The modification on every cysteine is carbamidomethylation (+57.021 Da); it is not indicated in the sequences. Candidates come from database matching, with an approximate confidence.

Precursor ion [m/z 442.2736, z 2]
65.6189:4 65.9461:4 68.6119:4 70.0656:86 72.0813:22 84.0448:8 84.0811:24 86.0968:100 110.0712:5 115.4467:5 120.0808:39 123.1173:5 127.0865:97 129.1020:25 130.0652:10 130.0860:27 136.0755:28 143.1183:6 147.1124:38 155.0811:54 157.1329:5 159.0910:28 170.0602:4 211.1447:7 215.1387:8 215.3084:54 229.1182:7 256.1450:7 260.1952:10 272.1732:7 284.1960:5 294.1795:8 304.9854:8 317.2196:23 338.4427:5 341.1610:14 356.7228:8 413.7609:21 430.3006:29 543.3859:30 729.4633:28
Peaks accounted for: 147.1124 y1 +K; 260.1952 y2 +I; 317.2196 y3 +G; 430.3006 y4 +L; 543.3859 y5 +I; 729.4633 y6 +W; 413.7609 y7 2+ +P; 155.0811 b2 +GP; 341.1610 b3 +W; 129.1020 y1-H2O; 130.0860 y1-NH3; 356.7228 y6-NH3 2+; 127.0865 a2; 284.1960 ILG internal; 70.0656 imm. P; 84.0811 imm. K-NH3; 86.0968 imm. L/I; 159.0910 imm. W
Suggested sequence: GPWILGIK 99%
Molecular formula: C44H70N10O9
Monoisotopic mass: 882.5327 Da
Precursor error: -0.1 ppm
Explained intensity: 71%
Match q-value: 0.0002
Precursor neutral mass: 882.533 Da
Order taken from the database: none

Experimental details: The proteins underwent trypsin digestion. Acquisition details: instrument Q Exactive HF-X, fragmentation HCD.